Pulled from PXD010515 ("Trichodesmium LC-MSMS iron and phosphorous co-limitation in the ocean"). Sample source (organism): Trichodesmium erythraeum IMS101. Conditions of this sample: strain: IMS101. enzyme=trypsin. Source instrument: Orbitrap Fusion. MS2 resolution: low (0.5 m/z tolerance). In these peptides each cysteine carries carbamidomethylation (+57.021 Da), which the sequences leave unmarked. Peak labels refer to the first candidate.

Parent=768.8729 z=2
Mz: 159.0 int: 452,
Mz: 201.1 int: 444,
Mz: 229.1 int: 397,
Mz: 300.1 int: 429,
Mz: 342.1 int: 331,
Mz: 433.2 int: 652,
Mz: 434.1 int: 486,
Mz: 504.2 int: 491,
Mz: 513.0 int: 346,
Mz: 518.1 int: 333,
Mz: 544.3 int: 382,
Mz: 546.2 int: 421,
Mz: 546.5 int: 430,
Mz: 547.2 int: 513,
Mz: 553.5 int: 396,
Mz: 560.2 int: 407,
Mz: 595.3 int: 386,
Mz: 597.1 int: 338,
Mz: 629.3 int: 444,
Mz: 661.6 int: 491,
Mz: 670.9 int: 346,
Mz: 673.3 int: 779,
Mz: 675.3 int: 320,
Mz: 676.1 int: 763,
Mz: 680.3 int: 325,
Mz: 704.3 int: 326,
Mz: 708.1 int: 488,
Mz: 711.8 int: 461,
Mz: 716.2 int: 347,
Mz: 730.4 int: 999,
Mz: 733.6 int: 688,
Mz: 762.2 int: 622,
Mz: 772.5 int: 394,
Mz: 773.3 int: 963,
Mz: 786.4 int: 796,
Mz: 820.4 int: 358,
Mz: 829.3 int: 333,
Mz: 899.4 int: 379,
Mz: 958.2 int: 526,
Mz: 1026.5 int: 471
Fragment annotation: 201.1 is a2, 229.1 is b2, 300.1 is b3, 433.2 is y4, 518.1 is b5, 546.5 is y5, 773.3 is y7
ID: DLAM[Oxidation]AM[Oxidation]VNILGNDK, probability 99%
Modifications: oxidation on M4 and oxidation on M6
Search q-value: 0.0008
Protein match: UDP-glucose 4-epimerase (Tery_4630, Q10VX2)
Protein positions: 186-199
Measured neutral mass: 1535.731 Da